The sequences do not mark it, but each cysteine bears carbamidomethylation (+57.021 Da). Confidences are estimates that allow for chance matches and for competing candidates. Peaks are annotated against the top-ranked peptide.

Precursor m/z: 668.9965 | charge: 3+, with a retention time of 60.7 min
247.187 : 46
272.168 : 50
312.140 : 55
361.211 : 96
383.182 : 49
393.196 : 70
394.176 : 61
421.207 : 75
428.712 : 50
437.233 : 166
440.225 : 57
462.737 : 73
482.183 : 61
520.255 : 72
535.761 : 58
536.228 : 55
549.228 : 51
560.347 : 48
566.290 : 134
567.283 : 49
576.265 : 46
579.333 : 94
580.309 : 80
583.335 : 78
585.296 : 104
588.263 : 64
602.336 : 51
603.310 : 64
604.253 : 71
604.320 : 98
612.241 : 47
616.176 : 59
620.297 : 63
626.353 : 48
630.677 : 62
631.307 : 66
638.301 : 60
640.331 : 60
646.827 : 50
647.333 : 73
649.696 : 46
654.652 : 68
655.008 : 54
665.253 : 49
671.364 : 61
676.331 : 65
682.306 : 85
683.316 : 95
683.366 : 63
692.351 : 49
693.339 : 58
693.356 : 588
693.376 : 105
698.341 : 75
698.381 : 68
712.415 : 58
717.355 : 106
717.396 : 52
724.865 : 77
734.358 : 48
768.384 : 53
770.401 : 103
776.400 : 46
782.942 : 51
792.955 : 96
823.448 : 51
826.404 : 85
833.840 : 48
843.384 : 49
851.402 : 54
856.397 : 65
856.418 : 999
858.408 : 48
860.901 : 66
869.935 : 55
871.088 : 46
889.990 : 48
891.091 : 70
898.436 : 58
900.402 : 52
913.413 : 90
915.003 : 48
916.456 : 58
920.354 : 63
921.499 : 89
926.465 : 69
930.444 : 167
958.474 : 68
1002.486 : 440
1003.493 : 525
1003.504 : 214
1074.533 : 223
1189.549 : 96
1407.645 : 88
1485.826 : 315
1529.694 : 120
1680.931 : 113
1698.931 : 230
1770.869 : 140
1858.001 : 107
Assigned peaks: 856.418 (y7), 693.356 (y6), 1003.493 (y8), 1002.486 (b10), 1074.533 (y9), 1770.869 (y16), 717.355 (b7), 585.296 (b6-H2O), 361.211 (y3), 1189.549 (y10), 676.331 (y6-NH3), 603.310 (b6), 640.331 (int PLTNVD), 428.712 (y7++)
Possible identities: {"SFGPLTNVDAFYNAFDVK": "very strong"}
Mods: none; Chemical formula: C94H133N21O28; Calculated monoisotopic mass: 2003.9629 Da; Mass error: +2.4 ppm; Share of listed intensity explained: 36%; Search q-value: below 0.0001; Order taken from the database: S1-F2, G3-T6, N13-F15, D16-K18

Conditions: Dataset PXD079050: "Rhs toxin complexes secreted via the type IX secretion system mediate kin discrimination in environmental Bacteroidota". The sample is from Chryseobacterium nematophagum. Sample details: material: culture supernatant (secreted proteins); time: overnight culture; extract: TCA precipitation. The proteins were cleaved with trypsin. Instrument = timsTOF HT.